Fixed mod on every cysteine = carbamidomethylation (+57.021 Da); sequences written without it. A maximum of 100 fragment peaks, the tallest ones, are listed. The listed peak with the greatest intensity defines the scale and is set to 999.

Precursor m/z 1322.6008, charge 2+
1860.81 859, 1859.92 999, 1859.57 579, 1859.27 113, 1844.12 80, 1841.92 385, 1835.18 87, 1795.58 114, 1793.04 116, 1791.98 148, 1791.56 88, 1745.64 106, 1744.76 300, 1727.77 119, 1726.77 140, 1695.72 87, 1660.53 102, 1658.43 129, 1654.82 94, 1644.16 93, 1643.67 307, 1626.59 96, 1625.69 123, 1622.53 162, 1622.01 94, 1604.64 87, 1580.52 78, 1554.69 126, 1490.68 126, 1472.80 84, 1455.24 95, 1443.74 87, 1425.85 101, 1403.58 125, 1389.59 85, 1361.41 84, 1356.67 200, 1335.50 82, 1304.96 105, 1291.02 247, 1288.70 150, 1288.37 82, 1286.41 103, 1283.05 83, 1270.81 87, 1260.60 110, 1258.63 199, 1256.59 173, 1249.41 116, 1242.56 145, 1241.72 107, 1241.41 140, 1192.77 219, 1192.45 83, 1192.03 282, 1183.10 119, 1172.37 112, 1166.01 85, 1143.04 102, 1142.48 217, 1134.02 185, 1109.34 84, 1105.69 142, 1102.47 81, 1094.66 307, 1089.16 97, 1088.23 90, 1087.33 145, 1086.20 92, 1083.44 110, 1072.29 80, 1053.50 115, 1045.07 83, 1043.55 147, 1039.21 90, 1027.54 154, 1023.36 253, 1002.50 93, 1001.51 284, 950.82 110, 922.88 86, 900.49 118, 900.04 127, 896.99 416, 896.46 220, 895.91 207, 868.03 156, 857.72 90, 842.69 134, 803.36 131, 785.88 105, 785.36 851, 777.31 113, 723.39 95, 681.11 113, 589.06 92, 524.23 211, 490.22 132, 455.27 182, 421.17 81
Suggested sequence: EM(ox)PVHISNVAFDSEATDPVVEVNE
Estimated probability: 99%
Mods: oxidation on M2
Error: -5.3 ppm
Cleavages seen: 11 of 23
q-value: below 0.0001
Neutral mass: 2643.187 Da
Stretches of unproven order: E1-I6, S7-V9, P18-V20, E21-E24
Peak annotations:
ion	m/z
y4	490.22
y7	785.36
y8	900.49
y9	1001.51
y10	1072.29
y12	1288.70
y13	1403.58
b6	723.39
b9	1023.36
b10	1094.66
b11	1241.41
b12	1356.67
b13	1443.74
b15	1643.67
b16	1744.76
b17	1859.92
y15-NH3	1604.64
b4-H2O	455.27
b14-H2O	1554.69
b15-H2O	1625.69
b16-H2O	1726.77
b17-H2O	1841.92
a8	896.46
y9+i	1002.50
b15-H2O+i	1626.59
b16+i	1745.64
b17+i	1860.81

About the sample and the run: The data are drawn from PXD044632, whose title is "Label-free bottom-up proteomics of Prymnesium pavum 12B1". Taxon: Prymnesium parvum. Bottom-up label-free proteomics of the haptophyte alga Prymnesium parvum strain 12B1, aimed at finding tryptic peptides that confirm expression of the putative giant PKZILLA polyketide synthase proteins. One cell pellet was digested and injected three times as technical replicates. Sample details: strain: 12B1; material: lyophilized cell pellet; extract: tryptic peptides (urea/SDS lysate). The peptides result from digestion with trypsin. Acquisition: CID on Orbitrap Fusion. Expect fragment mass errors of up to 0.5 m/z.